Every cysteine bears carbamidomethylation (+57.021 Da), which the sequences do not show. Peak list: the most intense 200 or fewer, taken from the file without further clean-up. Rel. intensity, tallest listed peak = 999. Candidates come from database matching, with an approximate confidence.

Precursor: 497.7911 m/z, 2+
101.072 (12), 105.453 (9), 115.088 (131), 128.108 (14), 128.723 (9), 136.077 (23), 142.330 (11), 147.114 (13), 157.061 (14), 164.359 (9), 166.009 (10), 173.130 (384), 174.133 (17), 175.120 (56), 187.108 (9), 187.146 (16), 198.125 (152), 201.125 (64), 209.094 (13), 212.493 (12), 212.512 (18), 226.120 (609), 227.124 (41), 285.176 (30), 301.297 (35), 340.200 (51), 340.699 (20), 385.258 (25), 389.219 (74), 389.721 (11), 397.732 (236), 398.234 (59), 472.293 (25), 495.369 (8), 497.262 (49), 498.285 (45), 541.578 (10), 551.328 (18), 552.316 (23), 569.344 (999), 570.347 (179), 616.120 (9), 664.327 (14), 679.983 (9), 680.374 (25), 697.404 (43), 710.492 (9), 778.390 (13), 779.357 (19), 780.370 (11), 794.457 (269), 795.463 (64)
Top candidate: SIPQPSPLR [99%]
Modified residues: none
Calculated monoisotopic mass: 993.5607 Da
Bond coverage: 6 of 8
Neutral mass: 993.568 Da
Peptide ends: one end was not made by the enzyme
Stretches of unproven order: S1-I2, P7-L8
Fragment matches: 175.120 -> y1, 385.258 -> y3, 472.293 -> y4, 569.344 -> y5, 285.176 -> y5²⁺, 697.404 -> y6, 794.457 -> y7, 397.732 -> y7²⁺, 201.125 -> b2, 551.328 -> y5-H2O, 552.316 -> y5-NH3, 680.374 -> y6-NH3, 340.200 -> y6-H2O²⁺, 389.219 -> y7-NH3²⁺, 173.130 -> a2, 198.125 -> PQ-CO internal, 226.120 -> PQ internal, 101.072 -> Q immonium, 174.133 -> a2 M+1, 227.124 -> PQ internal M+1, 340.699 -> y6-H2O²⁺ M+1, 389.721 -> y7-NH3²⁺ M+1, 398.234 -> y7²⁺ M+1, 570.347 -> y5 M+1, 795.463 -> y7 M+1

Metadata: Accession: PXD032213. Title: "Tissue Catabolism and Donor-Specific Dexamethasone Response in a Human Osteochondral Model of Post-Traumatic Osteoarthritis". The sample was sourced from Homo sapiens. An ex vivo human osteochondral explant model of post-traumatic osteoarthritis was used to study how injury plus inflammatory cytokines, with or without dexamethasone, affect cartilage and bone catabolism, and to find biomarkers of disease and drug response. Explants from several donors were left untreated, given dexamethasone, injured and exposed to TNF-alpha/IL-6/sIL-6R, or injured plus cytokines plus dexamethasone for 21 days. Pooled culture medium and cartilage tissue were analysed by label-free proteomics. Sample conditions: material: explant culture medium; clinical group: normal (Collins grade 0-1); treatment: mechanical injury + TNF-alpha/IL-6/sIL-6R; dose: 60% strain impact; 25 ng/mL TNF-alpha + 50 ng/mL IL-6 + 250 ng/mL sIL-6R; time: pooled medium days 3-21; medium: low-glucose phenol red-free DMEM. Protein cleavage by trypsin. Instrument and fragmentation method: Q Exactive HF-X, HCD.